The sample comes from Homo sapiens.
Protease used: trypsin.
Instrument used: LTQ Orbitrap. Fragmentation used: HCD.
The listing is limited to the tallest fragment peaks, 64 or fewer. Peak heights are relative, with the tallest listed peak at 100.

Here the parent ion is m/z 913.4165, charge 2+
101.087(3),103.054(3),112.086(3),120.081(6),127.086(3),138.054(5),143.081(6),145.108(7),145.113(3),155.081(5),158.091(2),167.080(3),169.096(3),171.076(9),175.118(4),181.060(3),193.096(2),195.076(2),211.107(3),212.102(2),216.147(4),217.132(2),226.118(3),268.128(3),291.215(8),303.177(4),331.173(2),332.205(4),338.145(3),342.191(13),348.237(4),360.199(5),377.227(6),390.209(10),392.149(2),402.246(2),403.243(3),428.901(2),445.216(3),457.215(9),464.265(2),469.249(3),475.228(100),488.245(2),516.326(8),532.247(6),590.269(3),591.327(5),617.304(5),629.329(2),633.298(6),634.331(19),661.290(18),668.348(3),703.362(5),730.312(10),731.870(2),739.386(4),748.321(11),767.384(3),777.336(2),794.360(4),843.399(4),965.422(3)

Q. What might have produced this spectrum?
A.
* [+144.1021]-AGSDGESIGNC[+57.0215]PFSQR (0.99)

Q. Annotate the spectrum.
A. 112.086 immonium R-NH3; 120.081 immonium F; 145.108 intact tag; 158.091 y1-NH3; 175.118 y1; 216.147 b1; 303.177 y2; 332.205 a3; 342.191 b3-H2O; 360.199 b3; 390.209 y3; 457.215 b4-H2O; 475.228 b4; 532.247 b5; 617.304 y5-NH3; 633.298 a6; 634.331 y5; 661.290 b6; 730.312 b7-H2O; 748.321 b7; 777.336 y14++; 794.360 y6; 843.399 b8-H2O; 965.422 y8

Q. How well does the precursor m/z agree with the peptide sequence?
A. The m/z should be 913.4164 in theory, so the error is +0.1 ppm.

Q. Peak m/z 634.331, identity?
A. You are looking at y5 at m/z 634.331, which corresponds to the last 5 residues (PFSQR), charge 1+.

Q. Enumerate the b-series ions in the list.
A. b1, b3, b4, b5, b6 and b7.

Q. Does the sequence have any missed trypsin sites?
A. None.